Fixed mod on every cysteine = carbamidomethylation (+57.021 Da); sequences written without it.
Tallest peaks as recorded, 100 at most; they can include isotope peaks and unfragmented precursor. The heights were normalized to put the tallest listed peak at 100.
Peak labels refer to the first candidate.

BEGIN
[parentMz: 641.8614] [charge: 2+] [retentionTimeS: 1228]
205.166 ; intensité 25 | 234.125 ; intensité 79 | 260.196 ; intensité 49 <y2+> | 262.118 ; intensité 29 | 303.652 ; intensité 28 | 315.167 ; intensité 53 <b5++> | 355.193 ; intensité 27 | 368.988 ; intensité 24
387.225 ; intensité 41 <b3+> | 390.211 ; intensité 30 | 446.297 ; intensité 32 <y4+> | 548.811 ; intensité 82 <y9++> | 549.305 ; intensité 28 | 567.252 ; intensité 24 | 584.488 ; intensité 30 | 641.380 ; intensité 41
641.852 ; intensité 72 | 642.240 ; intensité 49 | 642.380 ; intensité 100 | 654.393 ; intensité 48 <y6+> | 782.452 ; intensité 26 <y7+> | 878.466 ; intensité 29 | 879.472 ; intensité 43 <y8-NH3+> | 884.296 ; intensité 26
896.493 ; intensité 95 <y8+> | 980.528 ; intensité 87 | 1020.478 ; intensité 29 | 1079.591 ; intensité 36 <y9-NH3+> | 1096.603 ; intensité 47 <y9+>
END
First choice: SVK(lac)NQAHSVLK (more likely than not)

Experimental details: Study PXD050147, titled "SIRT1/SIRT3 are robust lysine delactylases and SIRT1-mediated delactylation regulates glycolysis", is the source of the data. Material from Homo sapiens was analysed. Sample conditions: strain: HepG2; material: cells; health: hepatoblastoma; genotype: SIRT1 knockout; extract: lysine lactylation peptide enrichment (pan anti-Kla). Protease: trypsin. MS2 spectra: HCD, acquired on Q Exactive HF.